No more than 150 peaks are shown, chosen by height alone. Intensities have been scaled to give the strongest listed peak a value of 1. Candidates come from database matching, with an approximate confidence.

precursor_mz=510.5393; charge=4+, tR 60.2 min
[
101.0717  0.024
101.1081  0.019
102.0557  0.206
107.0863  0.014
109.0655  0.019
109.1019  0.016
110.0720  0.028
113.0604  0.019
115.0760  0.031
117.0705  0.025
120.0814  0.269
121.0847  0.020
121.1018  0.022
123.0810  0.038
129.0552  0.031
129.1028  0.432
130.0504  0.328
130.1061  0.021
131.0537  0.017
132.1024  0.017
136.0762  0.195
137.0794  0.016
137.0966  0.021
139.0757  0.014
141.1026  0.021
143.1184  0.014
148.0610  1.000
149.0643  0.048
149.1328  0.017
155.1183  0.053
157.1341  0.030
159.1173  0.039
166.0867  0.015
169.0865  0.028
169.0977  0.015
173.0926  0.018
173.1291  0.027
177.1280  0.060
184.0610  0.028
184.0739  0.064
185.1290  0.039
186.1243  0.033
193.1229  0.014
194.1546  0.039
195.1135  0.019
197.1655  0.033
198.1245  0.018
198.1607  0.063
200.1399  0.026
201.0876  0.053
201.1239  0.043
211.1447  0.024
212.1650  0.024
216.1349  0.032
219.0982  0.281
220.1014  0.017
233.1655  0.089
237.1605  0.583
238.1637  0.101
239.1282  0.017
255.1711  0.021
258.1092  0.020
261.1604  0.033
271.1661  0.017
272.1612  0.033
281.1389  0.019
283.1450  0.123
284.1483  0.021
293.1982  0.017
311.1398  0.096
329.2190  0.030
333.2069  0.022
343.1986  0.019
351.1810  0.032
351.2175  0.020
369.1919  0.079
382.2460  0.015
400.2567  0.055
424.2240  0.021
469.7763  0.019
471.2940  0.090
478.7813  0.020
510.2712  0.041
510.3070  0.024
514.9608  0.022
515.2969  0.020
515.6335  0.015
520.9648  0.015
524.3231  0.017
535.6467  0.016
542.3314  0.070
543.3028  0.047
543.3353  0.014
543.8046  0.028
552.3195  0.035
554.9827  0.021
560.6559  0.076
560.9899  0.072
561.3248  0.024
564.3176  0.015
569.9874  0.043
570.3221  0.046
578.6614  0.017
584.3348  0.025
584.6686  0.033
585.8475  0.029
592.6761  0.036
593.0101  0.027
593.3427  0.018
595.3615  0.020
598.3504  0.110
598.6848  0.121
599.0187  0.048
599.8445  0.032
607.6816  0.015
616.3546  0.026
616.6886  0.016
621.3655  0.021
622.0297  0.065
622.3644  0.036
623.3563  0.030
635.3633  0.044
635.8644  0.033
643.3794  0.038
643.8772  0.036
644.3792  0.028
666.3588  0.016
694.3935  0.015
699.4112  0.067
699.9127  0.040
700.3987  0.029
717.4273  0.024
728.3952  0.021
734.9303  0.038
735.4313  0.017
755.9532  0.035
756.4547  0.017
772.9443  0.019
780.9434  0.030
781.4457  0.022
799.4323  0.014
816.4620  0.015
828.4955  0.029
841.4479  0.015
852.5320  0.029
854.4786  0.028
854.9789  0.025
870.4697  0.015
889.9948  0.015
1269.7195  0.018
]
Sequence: KSLAAATGKQELAKYFLAE (confidence 99%)
Mods: none | Mass error: +8.9 ppm | Share of listed intensity explained: 55% | Bond coverage: 17 of 18 | Source protein: Somatostatin (Sst, P60041) | Order taken from the database: K1-S2
Peak assignments: 101.0717 imm. Q, 101.1081 a1, 102.0557 imm. E, 120.0814 imm. F, 121.0847 imm. F M+1, 130.0504 y1-H2O, 131.0537 y1-H2O M+1, 136.0762 imm. Y, 137.0794 imm. Y M+1, 148.0610 y1, 149.0643 y1 M+1, 157.1341 int(LA-CO), 173.0926 int(AT), 173.1291 int(SL-CO), 185.1290 int(LA), 186.1243 int(GK), 198.1245 b2-H2O, 200.1399 int(AK), 201.0876 y2-H2O, 201.1239 int(SL), 216.1349 b2, 219.0982 y2, 220.1014 y2 M+1, 233.1655 int(FL-CO), 258.1092 int(QE), 261.1604 int(FL), 272.1612 int(SLA), 283.1450 int(YF-CO), 284.1483 int(YF-CO) M+1, 311.1398 int(YF), 329.2190 b3, 343.1986 int(SLAA), 382.2460 b4-H2O, 400.2567 b4, 424.2240 int(YFL), 469.7763 b10-H2O^2+, 471.2940 b5, 478.7813 b10^2+, 510.2712 int(AKYF), 520.9648 b15^3+, 524.3231 b6-H2O, 542.3314 b6, 543.3028 b11^2+, 543.3353 b6 M+1, 543.8046 b11^2+ M+1, 552.3195 int(KYFL), 569.9874 b16^3+, 570.3221 b16^3+ M+1, 599.8445 b12^2+, 607.6816 b17^3+, 635.3633 b13^2+, 635.8644 b13^2+ M+1, 643.3794 b7, 644.3792 b7 M+1, 699.4112 b14^2+, 699.9127 b14^2+ M+1, 700.3987 b8, 780.9434 b15^2+, 781.4457 b15^2+ M+1, 828.4955 b9, 841.4479 y7, 854.4786 b16^2+, 854.9789 b16^2+ M+1, 1269.7195 b13

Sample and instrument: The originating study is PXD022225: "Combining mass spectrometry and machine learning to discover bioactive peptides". The sample was sourced from Mus musculus. Sample conditions: material: brain; strain: C57BL/KS; genotype: Lepr db/+; health: lean control; time: age 15 weeks. No digest: the peptides were measured without adding a protease. Ion dissociation was performed by HCD.